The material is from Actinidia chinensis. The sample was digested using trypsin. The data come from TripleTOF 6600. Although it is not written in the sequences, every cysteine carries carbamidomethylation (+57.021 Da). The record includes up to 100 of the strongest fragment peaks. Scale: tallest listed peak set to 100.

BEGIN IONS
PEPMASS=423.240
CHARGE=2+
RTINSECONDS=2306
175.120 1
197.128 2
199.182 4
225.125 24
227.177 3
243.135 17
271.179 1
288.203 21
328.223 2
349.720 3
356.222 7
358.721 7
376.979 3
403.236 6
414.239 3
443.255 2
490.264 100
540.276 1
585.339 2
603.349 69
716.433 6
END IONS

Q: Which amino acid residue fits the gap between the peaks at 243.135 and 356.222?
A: The match is leucine or isoleucine (L/I): gap 113.087, residue mass 113.084.

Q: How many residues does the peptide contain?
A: 7 amino acid residues.

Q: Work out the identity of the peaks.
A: 175.120 is y1; 199.182 is LL-CO internal; 225.125 is b2-H2O; 227.177 is LL internal; 243.135 is b2; 271.179 is y2-NH3; 288.203 is y2; 328.223 is a3; 349.720 is y6-H2O++; 356.222 is b3; 358.721 is y6++; 403.236 is y3; 414.239 is p-H2O++; 443.255 is b4; 490.264 is y4; 540.276 is b5-H2O; 585.339 is y5-H2O; 603.349 is y5; 716.433 is y6

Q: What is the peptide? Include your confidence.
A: (ac)-SLLSDLR
Match confidence: 99%

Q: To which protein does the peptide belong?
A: non-specific serine/threonine protein kinase (CEY00_Acc10240, A0A2R6R5A5), residues 112 to 118; number of other genes with the same peptide: 1.

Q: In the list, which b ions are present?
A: b2, b3 and b4.

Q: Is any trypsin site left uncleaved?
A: No missed cleavages.